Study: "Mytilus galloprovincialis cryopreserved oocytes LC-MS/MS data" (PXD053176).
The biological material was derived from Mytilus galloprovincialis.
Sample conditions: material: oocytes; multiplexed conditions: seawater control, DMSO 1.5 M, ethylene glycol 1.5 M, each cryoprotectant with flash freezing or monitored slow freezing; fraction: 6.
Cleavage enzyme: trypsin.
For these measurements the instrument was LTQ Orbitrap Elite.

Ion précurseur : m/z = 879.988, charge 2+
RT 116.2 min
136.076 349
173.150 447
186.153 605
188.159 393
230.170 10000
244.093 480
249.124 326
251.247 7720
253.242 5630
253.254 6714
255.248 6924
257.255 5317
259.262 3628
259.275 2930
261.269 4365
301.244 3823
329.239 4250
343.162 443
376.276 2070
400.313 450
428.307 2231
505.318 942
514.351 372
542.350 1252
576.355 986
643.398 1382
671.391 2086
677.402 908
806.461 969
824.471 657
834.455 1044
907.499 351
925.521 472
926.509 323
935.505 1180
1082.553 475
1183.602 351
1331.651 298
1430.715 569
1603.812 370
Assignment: (+229.16)-VVNEYTFTAEK(+229.16)
Conf.: 99%
Modifications: a TMT 6/10/11-plex tag on the N-terminus and a TMT 6/10/11-plex tag on K11
Calculated mass: 1757.9605 Da
Bonds covered: 10 of 10
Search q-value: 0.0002
Protein: Ig-like domain-containing protein (MGAL_10B033035, A0A8B6EE65)
Location: 75-85
Fragment matches: 376.276 = y_1, 505.318 = y_2, 576.355 = y_3, 677.402 = y_4, 824.471 = y_5, 925.521 = y_6, 329.239 = b_1, 428.307 = b_2, 542.350 = b_3, 671.391 = b_4, 834.455 = b_5, 935.505 = b_6, 806.461 = y_5-H2O, 907.499 = y_6-H2O, 301.244 = a_1, 400.313 = a_2, 514.351 = a_3, 643.398 = a_4, 343.162 = internal-VNE, 136.076 = imm Y, 230.170 = tag ion